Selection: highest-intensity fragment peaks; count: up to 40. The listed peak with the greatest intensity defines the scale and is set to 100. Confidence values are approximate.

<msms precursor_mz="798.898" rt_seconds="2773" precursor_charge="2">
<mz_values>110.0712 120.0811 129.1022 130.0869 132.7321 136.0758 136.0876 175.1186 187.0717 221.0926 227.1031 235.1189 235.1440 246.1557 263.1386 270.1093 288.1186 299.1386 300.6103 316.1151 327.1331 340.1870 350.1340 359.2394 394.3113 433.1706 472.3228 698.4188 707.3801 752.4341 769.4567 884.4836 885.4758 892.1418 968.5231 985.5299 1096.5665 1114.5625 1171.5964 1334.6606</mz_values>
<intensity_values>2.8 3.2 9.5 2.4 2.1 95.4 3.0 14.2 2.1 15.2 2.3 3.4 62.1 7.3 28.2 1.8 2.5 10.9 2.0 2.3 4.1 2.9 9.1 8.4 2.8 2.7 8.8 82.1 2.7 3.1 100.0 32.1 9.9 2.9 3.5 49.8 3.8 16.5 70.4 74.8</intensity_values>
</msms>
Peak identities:
mz,ion
175.1186,y1 +R
246.1557,y2 +A
359.2394,y3 +L
472.3228,y4 +I
698.4188,y6 +PE
769.4567,y7 +A
884.4836,y8 +D
985.5299,y9 +T
1114.5625,y10 +E
1171.5964,y11 +G
1334.6606,y12 +Y
263.1386,b2 +VY
752.4341,y7-NH3
1096.5665,y10-H2O
235.1440,a2
187.0717,internal GE
221.0926,internal YG
227.1031,internal PE
270.1093,internal GET-H2O
288.1186,internal GET
299.1386,internal YY-CO
327.1331,internal YY
340.1870,internal PEI
350.1340,internal YGE
136.0758,immonium Y
Ranked matches: {"VYYGETDAPEILAR": 0.99}
Share of listed intensity explained: 93%
Bond coverage: 11 of 13
Protein match: LOW QUALITY PROTEIN: nidogen-2 (LOC408797, A0A7M7L2C4)
Location: 207-220
Taxon: Apis mellifera
Residues the ladder does not order: V1-Y2, P9-E10

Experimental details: Material from Apis mellifera was analysed. Nurse bee antennae homogenized in liquid nitrogen, urea/thiourea/CHAPS lysis, trypsin digestion, high pH reversed-phase fractionation into 7 fractions; nano-LC-MS/MS on Q Exactive HF with EASY-nLC 1200; label-free quantification in PEAKS. The digestion used trypsin.